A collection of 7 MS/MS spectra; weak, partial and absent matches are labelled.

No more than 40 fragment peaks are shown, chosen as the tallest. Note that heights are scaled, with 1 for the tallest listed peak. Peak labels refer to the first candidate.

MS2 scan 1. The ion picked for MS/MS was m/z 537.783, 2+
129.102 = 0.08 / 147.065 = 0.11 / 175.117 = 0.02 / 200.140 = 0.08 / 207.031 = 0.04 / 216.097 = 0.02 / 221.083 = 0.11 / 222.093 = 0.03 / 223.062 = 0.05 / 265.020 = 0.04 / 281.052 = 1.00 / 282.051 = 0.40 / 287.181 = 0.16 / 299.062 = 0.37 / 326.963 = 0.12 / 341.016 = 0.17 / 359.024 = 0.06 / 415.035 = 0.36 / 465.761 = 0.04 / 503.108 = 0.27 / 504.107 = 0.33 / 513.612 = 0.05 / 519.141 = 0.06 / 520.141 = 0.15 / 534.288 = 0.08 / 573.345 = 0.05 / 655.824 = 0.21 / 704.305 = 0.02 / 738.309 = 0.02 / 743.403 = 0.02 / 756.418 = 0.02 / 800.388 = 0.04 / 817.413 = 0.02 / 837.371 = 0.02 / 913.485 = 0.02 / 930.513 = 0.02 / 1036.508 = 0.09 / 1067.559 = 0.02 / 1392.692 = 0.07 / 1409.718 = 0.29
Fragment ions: nothing assigned
Candidate: unassigned

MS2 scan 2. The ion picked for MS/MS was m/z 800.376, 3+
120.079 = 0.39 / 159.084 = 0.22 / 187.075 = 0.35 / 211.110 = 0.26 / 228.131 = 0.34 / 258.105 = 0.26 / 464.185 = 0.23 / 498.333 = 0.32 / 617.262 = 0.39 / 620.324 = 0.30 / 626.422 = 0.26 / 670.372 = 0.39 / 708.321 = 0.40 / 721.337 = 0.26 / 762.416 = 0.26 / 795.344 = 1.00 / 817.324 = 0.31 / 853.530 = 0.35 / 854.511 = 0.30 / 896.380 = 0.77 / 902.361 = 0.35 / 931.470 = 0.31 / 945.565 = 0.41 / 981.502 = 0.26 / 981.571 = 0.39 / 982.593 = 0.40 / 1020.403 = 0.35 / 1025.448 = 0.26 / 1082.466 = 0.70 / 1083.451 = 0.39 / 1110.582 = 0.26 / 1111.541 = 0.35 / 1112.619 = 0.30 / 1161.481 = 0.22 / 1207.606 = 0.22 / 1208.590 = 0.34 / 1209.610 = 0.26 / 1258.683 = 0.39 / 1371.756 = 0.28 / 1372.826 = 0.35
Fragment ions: nothing assigned
Candidate: no confident match

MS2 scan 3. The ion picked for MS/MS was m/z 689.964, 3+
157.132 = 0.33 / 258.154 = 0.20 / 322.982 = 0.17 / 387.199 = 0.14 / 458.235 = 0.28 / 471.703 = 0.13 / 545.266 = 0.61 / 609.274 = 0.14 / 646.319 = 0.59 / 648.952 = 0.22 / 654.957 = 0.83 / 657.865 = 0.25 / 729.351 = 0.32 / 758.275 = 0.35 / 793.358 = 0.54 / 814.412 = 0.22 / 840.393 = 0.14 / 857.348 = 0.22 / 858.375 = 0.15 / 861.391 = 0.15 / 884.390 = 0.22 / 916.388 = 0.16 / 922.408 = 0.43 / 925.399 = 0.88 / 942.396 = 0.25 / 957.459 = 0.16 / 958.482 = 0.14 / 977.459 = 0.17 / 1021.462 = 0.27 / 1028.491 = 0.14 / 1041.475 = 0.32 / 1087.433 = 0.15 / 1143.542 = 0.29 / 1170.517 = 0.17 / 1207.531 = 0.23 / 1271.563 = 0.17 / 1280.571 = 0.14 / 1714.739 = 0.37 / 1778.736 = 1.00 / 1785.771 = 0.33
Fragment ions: nothing assigned
Candidate: no peptide assigned

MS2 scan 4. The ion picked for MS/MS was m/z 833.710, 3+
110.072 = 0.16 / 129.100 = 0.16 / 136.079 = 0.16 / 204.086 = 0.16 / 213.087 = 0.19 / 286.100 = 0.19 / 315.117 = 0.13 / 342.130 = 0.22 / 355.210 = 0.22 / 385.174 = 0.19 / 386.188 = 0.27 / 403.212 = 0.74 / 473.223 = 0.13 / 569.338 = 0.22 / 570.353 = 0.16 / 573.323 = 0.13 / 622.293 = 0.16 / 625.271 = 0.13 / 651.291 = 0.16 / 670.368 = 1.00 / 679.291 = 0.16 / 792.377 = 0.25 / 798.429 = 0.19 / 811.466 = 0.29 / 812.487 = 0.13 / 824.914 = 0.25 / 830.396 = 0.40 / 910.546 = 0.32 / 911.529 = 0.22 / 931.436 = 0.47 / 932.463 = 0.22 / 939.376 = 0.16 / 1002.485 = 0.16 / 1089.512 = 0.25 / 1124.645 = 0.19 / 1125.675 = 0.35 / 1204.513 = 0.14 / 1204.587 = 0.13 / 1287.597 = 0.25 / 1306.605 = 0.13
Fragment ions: nothing assigned
Candidate: not identified

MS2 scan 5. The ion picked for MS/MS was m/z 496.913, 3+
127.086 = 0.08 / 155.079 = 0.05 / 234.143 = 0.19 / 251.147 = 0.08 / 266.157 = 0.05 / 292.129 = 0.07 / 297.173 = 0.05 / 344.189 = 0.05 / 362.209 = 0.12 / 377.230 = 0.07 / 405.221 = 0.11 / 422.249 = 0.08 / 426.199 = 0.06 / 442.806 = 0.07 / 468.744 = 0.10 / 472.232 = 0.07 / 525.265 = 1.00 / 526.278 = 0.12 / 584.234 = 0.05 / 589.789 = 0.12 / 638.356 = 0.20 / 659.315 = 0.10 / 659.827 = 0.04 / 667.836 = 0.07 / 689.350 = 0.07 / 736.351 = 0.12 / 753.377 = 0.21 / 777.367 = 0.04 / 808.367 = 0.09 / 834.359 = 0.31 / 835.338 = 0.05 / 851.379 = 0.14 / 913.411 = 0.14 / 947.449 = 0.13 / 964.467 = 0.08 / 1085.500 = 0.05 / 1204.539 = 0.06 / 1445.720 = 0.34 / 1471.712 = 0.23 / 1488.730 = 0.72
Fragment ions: nothing assigned
Candidate: no reliable match

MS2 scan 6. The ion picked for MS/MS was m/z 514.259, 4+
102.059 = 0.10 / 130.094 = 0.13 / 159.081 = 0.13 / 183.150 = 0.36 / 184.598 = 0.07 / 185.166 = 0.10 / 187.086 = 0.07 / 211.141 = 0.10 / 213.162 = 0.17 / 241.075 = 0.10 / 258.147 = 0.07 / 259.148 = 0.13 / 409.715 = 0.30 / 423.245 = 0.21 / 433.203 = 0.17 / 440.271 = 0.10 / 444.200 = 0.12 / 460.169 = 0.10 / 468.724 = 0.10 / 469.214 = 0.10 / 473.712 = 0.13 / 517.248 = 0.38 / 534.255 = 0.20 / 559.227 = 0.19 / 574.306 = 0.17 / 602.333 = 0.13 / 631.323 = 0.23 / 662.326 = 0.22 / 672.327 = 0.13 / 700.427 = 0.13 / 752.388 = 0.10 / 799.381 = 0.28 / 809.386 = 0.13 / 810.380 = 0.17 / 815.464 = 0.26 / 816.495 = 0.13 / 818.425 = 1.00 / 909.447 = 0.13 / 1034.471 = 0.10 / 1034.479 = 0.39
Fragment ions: 662.326 = y(5), 799.381 = y(6), 468.724 = y(7)(2+), 517.248 = y(8)(2+), 423.245 = b(3), 809.386 = b(6), 258.147 = y(2)-H2O, 259.148 = b(2)-NH3
Candidate: KFFQEEVIPHHAEWEK [0.90]

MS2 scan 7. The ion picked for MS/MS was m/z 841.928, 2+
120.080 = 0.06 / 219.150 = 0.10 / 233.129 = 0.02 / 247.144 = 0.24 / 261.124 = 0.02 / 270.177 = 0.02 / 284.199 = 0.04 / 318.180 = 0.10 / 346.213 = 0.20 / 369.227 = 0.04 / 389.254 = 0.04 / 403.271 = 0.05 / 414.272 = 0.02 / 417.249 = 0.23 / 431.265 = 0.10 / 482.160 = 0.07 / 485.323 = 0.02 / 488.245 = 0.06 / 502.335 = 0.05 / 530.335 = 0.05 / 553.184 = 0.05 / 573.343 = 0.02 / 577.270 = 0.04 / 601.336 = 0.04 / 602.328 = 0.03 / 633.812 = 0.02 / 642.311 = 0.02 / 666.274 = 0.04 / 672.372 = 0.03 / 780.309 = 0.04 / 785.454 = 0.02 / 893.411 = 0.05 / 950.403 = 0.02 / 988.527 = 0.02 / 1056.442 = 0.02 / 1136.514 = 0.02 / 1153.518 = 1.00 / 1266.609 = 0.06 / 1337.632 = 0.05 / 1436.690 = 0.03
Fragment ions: 318.180 = y(3), 431.265 = y(4), 530.335 = y(5), 577.270 = b(10)(2+), 1136.514 = b(10)-NH3, 120.080 = imm(F)
Candidate: YGRDFQAISDVIGNK [0.60] / other [0.40]

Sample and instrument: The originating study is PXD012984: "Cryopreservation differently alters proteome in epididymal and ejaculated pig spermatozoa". In terms of species, the sample is from Sus scrofa domesticus. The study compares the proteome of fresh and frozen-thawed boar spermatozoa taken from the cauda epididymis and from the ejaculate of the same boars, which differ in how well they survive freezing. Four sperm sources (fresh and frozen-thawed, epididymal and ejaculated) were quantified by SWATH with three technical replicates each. Sample conditions: material: spermatozoa. The digestion used trypsin. Data were collected on TripleTOF 5600.